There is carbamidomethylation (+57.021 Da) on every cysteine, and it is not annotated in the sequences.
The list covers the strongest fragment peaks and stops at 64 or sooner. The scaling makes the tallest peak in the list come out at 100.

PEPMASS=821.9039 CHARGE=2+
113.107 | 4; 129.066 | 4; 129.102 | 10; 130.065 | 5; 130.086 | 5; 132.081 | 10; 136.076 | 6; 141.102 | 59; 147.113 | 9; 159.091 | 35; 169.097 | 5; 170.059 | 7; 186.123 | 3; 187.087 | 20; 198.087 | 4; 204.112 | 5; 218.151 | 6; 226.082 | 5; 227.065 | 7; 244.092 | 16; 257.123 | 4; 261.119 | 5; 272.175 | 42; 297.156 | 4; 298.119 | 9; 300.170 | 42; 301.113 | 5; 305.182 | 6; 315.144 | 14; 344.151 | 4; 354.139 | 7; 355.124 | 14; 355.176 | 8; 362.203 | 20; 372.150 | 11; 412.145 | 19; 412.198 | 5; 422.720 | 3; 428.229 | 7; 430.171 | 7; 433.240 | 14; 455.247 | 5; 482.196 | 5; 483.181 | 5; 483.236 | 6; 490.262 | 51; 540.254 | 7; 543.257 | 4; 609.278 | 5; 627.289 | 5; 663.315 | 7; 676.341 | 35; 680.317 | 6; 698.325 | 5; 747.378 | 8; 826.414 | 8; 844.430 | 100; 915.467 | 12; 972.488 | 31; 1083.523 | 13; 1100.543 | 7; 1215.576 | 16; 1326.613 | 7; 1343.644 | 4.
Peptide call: LWQDQGAPAWGAGSAK, probability 0.99
Elemental formula: C74H107N21O22 | Theoretical neutral mass: 1641.7900 Da | Precursor error: +2.0 ppm | Explained intensity: 80% | Backbone bonds with an ion: 14 of 15 | Order not shown by the fragments: L1-W2
Ion assignments: 147.113 (y1), 218.151 (y2), 305.182 (y3), 362.203 (y4), 433.240 (y5), 490.262 (y6), 676.341 (y7), 747.378 (y8), 844.430 (y9), 422.720 (y9^2), 915.467 (y10), 972.488 (y11), 1100.543 (y12), 1215.576 (y13), 1343.644 (y14), 300.170 (b2), 428.229 (b3), 543.257 (b4), 129.102 (y1-H2O), 130.086 (y1-NH3), 826.414 (y9-H2O), 1083.523 (y12-NH3), 1326.613 (y14-NH3), 663.315 (y14-H2O^2), 272.175 (a2), 129.066 (GA internal), 141.102 (AP-CO internal), 169.097 (AP internal), 244.092 (QD internal), 257.123 (QGA internal), 297.156 (GAPA internal), 301.113 (DQG internal), 315.144 (WQ internal), 355.176 (PAW internal), 372.150 (QDQ internal), 412.198 (PAWG internal), 430.171 (WQD internal), 483.236 (PAWGA internal), 540.254 (PAWGAG internal), 159.091 (imm W)

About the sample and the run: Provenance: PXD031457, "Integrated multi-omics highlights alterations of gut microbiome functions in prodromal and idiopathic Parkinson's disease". Sample conditions: organism: human gut metagenome; material: feces. Cleaved with trypsin. Instrument used: Q Exactive HF.